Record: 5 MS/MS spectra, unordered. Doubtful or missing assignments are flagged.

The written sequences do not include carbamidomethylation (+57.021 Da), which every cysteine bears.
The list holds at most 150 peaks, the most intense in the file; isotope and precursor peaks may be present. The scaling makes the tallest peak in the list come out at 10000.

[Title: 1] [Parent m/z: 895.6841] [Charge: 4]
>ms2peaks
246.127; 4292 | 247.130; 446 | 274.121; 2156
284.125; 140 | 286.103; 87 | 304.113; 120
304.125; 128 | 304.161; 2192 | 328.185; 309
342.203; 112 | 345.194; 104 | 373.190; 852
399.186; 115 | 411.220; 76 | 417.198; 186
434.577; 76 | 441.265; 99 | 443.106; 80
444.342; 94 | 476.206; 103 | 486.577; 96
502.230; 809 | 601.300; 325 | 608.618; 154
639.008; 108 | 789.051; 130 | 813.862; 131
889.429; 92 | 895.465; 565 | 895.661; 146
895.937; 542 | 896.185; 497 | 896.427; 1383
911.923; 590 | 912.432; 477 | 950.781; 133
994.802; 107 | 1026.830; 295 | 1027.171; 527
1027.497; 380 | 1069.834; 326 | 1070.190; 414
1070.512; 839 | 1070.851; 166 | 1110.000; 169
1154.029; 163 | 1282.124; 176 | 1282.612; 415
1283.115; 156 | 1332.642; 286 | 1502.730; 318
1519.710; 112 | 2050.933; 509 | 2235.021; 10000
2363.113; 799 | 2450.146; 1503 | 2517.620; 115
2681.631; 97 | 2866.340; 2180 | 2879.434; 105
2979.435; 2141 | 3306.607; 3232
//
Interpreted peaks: 304.16 is y2+, 476.21 is y4+, 813.86 is y13++, 911.92 is y15++, 2050.93 is y17+, 2235.02 is y19+, 2363.11 is y20+, 2450.15 is y21+, 1282.12 is y22++, 1332.64 is y23++, 2866.34 is y25+, 2979.44 is y26+, 1026.83 is y27+++, 1069.83 is y28+++, 3306.61 is y29+, 274.12 is b2+, 373.19 is b3+, 502.23 is b4+, 601.30 is b5+, 246.13 is a2+, 345.19 is a3+, 286.10 is internal SDT-H2O, 304.11 is internal SDT, 328.19 is internal VEV, 342.20 is internal IVE, 417.20 is internal ISDT, 247.13 is a2+ iso1, 912.43 is y15++ iso1, 1027.17 is y27+++ iso1, 1027.50 is y27+++ iso2
Leading candidate: CIVEVISDTLSKPSPMPVSQECFETLRGDER
Confidence: 0.99
Not ruled out: -
Chemical formula: C151H247N41O53S3
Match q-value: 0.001
From protein: Chromogranin-A (CHGA, P10645)
Organism: Homo sapiens

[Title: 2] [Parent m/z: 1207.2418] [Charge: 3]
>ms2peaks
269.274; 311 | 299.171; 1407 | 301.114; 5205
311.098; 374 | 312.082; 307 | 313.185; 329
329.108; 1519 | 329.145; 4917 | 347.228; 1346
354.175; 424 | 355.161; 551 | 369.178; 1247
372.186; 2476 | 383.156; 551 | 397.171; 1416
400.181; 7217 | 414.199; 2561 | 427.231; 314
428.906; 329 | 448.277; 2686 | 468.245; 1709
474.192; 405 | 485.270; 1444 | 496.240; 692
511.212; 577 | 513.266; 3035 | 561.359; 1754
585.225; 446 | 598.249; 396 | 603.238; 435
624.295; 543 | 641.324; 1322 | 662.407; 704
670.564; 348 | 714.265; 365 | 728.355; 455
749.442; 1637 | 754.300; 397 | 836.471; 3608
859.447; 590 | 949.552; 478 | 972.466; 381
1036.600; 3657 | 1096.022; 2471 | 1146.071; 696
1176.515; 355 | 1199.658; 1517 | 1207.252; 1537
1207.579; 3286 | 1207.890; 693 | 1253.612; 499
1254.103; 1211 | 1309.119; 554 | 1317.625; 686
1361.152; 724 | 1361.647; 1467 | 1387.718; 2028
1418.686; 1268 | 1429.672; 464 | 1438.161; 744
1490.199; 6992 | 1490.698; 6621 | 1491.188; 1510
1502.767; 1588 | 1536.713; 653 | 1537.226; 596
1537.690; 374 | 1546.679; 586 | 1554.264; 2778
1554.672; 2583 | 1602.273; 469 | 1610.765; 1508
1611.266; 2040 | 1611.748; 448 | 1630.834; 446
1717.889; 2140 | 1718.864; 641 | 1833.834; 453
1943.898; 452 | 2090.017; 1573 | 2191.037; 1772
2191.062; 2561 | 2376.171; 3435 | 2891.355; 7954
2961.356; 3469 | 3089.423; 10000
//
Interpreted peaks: 347.23 is y3+, 448.28 is y4+, 561.36 is y5+, 662.41 is y6+, 749.44 is y7+, 836.47 is y8+, 949.55 is y9+, 1036.60 is y10+, 1199.66 is y11+, 1387.72 is y13+, 1502.77 is y14+, 1630.83 is y15+, 1717.89 is y16+, 859.45 is y16++, 2090.02 is y19+, 2191.06 is y20+, 1096.02 is y20++, 1253.61 is y23++, 1317.63 is y24++, 1361.15 is y25++, 1490.20 is y28++, 1610.77 is y30++, 329.15 is b3+, 400.18 is b4+, 513.27 is b5+, 641.32 is b6+, 728.36 is b7+, 1429.67 is b14+, 972.47 is y18-NH3++, 1309.12 is y24-NH3++, 1438.16 is y27-NH3++, 2961.36 is y28-H2O+, 3089.42 is y29-H2O+, 1602.27 is y30-NH3++, 383.16 is b4-NH3+, 496.24 is b5-NH3+, 624.30 is b6-NH3+, 372.19 is a4+, 485.27 is a5+, 299.17 is internal NAL, 301.11 is internal DNA, 313.19 is internal ALQ, 414.20 is internal DNAL, 427.23 is internal NALQ, 1254.10 is y23++ iso1, 1361.65 is y25++ iso1, 1490.70 is y28++ iso1, 1491.19 is y28++ iso2, 1611.27 is y30++ iso1
Leading candidate: VDNALQSGNSQESVTEQDSKDSTYSLSSTLTLSK
Confidence: 0.99
Not ruled out: -
Chemical formula: C148H243N41O64
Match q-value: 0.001

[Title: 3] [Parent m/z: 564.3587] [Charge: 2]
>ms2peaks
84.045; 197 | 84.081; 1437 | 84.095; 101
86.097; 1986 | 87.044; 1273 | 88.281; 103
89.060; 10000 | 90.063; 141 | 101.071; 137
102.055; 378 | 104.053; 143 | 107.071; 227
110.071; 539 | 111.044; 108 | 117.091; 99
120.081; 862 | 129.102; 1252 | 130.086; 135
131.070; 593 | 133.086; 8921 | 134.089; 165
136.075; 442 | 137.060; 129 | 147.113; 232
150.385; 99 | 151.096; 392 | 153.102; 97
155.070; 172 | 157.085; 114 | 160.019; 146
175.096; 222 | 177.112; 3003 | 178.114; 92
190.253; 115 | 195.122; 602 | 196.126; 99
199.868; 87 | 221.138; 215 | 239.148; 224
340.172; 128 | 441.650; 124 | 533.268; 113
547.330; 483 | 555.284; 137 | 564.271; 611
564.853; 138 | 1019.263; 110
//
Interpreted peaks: none made
Leading candidate: none found

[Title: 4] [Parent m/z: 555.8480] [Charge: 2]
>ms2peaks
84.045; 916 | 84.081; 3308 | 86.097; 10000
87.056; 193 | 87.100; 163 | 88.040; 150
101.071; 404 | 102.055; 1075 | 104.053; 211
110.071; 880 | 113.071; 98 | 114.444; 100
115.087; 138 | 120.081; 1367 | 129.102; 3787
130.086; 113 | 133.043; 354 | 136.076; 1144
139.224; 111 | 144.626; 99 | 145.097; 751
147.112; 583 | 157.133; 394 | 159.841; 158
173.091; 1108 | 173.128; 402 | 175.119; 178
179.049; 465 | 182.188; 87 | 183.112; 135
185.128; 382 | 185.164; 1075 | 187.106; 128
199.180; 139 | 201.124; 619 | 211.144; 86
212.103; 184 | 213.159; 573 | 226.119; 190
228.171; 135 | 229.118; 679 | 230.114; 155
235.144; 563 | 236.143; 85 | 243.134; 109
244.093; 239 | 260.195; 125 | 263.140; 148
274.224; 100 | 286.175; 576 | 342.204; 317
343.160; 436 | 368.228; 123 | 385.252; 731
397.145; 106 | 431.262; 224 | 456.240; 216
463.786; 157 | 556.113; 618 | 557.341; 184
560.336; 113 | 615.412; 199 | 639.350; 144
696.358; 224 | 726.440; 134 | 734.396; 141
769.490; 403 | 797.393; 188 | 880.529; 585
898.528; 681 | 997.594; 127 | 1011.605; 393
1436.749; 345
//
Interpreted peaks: none made
Leading candidate: unidentified

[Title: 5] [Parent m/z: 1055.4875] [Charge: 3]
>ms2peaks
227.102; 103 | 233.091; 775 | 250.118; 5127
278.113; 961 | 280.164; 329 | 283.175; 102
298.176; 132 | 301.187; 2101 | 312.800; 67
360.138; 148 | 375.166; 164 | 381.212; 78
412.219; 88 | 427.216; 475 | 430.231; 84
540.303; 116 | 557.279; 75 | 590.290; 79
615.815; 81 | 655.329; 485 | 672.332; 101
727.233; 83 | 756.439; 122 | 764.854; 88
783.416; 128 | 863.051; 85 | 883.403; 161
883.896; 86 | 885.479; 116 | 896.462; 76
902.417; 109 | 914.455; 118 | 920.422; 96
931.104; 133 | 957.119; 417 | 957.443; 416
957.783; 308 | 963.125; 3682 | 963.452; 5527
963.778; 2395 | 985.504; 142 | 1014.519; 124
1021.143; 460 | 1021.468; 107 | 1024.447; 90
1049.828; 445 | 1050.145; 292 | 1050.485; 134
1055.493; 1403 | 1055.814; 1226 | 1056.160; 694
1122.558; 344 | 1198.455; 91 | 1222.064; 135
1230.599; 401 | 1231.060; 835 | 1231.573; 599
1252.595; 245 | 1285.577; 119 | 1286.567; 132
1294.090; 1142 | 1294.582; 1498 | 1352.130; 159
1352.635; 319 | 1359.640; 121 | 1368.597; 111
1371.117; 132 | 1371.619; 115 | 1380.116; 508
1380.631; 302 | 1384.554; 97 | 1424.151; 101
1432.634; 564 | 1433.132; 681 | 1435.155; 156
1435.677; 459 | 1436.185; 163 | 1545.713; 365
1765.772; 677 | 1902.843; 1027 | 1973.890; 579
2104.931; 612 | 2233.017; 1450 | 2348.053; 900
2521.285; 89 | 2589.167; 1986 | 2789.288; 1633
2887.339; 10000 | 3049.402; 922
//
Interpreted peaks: 301.19 is y3+, 430.23 is y4+, 756.44 is y7+, 885.48 is y8+, 1014.52 is y9+, 1230.60 is y11+, 1359.64 is y12+, 1545.71 is y14+, 1765.77 is y16+, 883.40 is y16++, 1902.84 is y17+, 1973.89 is y18+, 2104.93 is y19+, 2233.02 is y20+, 2348.05 is y21+, 1231.06 is y22++, 1352.13 is y24++, 2887.34 is y26+, 278.11 is b2+, 375.17 is b3+, 1432.63 is b25++, 283.18 is y3-H2O+, 412.22 is y4-H2O+, 1222.06 is y22-H2O++, 1435.16 is y26-H2O++, 250.12 is a2+, 1055.49 is prec+++, 227.10 is internal EP, 280.16 is internal PSL-H2O, 298.18 is internal PSL, 427.22 is internal PSLE, 540.30 is internal PSLEL, 655.33 is internal PSLELD, 1352.64 is y24++ iso1, 1433.13 is b25++ iso1
Leading candidate: NYPSLELDKMAHGYGEESEEERGLEPGK
Confidence: 0.99
Not ruled out: -
Chemical formula: C135H206N36O50S
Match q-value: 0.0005
From protein: Secretogranin-1 (CHGB, P05060)
Organism: Homo sapiens

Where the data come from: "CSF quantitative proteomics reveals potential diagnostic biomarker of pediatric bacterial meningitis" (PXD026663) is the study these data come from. The origin of the sample is Homo sapiens. enzyme=trypsin. These spectra were measured on Q Exactive. These are deconvoluted peaks, so an ion of higher charge, the precursor included, can appear at its 1+ m/z.